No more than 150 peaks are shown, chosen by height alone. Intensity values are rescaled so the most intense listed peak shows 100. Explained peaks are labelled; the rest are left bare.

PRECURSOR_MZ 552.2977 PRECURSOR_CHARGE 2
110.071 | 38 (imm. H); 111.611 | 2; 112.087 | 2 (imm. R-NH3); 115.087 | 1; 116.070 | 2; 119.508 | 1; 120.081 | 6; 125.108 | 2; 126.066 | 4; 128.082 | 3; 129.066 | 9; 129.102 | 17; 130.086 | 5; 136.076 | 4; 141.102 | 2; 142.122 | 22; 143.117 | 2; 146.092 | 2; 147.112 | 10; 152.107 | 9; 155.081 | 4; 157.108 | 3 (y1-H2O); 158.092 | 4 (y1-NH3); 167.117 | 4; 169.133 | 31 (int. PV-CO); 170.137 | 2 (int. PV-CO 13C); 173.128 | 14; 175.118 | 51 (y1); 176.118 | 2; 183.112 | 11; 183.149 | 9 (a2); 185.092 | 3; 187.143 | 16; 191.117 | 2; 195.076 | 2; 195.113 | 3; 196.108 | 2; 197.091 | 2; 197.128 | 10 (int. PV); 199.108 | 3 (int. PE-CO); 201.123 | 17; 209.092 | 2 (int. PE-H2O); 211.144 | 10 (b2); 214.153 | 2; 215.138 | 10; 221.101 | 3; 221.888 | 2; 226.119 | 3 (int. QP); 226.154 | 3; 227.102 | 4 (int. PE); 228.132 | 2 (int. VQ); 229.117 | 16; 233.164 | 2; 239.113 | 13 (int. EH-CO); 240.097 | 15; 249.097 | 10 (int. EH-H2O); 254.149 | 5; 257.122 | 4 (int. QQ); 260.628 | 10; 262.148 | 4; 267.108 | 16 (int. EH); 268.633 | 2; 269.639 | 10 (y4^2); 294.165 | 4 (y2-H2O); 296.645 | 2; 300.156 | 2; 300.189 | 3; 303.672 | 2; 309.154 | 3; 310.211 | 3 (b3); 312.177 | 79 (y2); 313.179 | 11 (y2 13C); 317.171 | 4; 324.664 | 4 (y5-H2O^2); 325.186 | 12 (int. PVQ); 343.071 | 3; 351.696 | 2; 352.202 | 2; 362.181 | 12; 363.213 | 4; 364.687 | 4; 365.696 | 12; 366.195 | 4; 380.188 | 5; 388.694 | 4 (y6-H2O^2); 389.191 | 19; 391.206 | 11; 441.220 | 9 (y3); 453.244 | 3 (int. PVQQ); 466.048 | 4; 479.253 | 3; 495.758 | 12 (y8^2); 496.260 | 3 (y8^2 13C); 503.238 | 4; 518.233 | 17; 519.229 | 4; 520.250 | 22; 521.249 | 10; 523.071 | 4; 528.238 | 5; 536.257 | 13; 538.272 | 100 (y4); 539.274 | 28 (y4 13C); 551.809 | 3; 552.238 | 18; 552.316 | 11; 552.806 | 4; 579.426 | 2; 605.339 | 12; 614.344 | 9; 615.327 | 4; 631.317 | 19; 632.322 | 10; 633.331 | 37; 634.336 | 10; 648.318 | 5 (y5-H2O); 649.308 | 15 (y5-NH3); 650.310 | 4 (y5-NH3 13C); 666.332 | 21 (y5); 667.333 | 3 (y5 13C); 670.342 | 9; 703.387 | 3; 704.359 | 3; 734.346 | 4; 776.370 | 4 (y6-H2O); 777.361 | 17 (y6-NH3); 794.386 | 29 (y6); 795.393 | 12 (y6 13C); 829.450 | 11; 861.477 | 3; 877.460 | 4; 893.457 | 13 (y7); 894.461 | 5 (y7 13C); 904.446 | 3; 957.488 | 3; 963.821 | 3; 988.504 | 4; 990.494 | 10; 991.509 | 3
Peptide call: LPVQQPEHR 99%
Elemental formula: C48H78N16O14 | Protein: Protein delta homolog 1 (DLK1, P80370) | Position in protein: 275-283 | Measured neutral mass: 1102.581 Da

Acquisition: The sample originates from Homo sapiens. Peptides were fragmented with HCD.